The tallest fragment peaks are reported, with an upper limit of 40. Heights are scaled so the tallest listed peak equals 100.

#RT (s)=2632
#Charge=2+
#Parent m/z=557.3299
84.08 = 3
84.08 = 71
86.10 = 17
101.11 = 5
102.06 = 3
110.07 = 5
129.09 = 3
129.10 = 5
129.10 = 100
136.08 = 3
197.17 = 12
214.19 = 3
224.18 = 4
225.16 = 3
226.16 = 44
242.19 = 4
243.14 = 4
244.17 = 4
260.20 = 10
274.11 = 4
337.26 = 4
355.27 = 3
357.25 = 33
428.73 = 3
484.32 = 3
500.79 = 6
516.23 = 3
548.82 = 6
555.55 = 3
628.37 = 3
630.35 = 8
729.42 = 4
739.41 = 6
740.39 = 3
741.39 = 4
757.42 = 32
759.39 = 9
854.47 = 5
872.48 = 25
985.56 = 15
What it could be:
* KLLESGEPKL (confidence 99%)
Mods: none
Chemical formula: C50H88N12O16
Precursor error: +1.0 ppm
Bond coverage: 7 of 9
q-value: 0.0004
Protein: Protein EFR3 homolog A (EFR3A, Q14156)
Protein's organism: Homo sapiens
Precursor neutral mass: 1112.645 Da
Peaks accounted for: 84.08 is immonium K-NH3; 226.16 is internal-PK; 357.25 is y3; 757.42 is b7; 872.48 is y8; 86.10 is immonium L/I; 985.56 is y9; 260.20 is y2; 759.39 is y7; 630.35 is y6; 548.82 is prec-NH3(2+); 739.41 is b7-H2O; 854.47 is b8; 101.11 is a1; 224.18 is b2-H2O; 242.19 is b2; 741.39 is y7-H2O; 729.42 is a7; 337.26 is b3-H2O; 243.14 is internal-LE; 274.11 is internal-ESG; 102.06 is immonium E; 225.16 is b2-NH3; 628.37 is b6; 484.32 is b4; 355.27 is b3; 740.39 is b7-NH3; 214.19 is a2

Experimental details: Species of origin: Homo sapiens. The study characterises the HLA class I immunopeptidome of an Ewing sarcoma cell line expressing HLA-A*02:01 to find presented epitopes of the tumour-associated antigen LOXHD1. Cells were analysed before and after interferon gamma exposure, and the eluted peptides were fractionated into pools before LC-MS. Experimental condition: run type: fraction series; strain: SK-N-MC expressing HLA-A*02:01; material: cells; health: Ewing sarcoma; treatment: interferon gamma; dose: 100 IU/mL; time: 24 h; extract: HLA class I peptides (bb7.2 immunoprecipitation); fraction: 7. No protease step here; the peptides were measured undigested. Fragment spectra were generated by HCD and measured on Orbitrap Fusion.